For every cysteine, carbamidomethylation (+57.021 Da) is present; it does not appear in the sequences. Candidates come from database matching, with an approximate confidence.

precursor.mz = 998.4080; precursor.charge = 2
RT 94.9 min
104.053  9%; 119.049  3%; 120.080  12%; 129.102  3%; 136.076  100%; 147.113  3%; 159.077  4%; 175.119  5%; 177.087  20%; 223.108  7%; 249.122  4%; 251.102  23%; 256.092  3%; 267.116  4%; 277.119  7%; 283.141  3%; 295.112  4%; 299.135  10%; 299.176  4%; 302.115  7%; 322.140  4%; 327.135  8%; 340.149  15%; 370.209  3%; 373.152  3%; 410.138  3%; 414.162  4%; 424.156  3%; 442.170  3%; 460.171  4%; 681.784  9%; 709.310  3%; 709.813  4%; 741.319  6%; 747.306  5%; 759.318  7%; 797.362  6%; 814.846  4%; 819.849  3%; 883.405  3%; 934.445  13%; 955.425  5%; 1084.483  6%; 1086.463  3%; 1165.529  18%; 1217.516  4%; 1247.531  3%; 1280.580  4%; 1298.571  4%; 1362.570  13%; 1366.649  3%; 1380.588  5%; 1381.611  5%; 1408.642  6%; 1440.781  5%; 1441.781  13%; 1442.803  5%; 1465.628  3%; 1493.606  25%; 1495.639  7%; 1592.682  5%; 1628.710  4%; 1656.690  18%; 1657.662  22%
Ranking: {"FEM(ox)TPHPVEYDMYYSA": "confident, 99%"}
Modified residues: oxidation on M3
Elemental formula: C91H122N18O29S2
Precursor error: -2.6 ppm
Explained intensity: 62%
Bonds covered: 10 of 15
Neutral mass: 1994.801 Da
Order taken from the database: F1-E2, T4-H6, P7-V8, S15-A16
Peak assignments: 104.053 (Imm-M), 120.080 (Imm-F), 136.076 (Imm-Y), 159.077 (y2-H2O), 177.087 (y2), 223.108 (YS-CO internal), 249.122 (a2), 251.102 (YS internal), 267.116 (MY-CO internal), 277.119 (b2), 295.112 (MY internal), 322.140 (y3-H2O), 327.135 (YY internal), 340.149 (y3), 410.138 (YDM internal), 424.156 (b3), 681.784 (b11++), 747.306 (b12++), 759.318 (b6), 819.849 (b13-H2O++), 955.425 (b8), 1084.483 (b9), 1247.531 (b10), 1298.571 (b11-CH4SO), 1362.570 (b11), 1493.606 (b12), 1592.682 (b13-CH4SO), 1656.690 (b13)

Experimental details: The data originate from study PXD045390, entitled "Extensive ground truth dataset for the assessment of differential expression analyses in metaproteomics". Proteolysis: trypsin. Spectra were acquired by HCD fragmentation; the instrument was Orbitrap Exploris 480.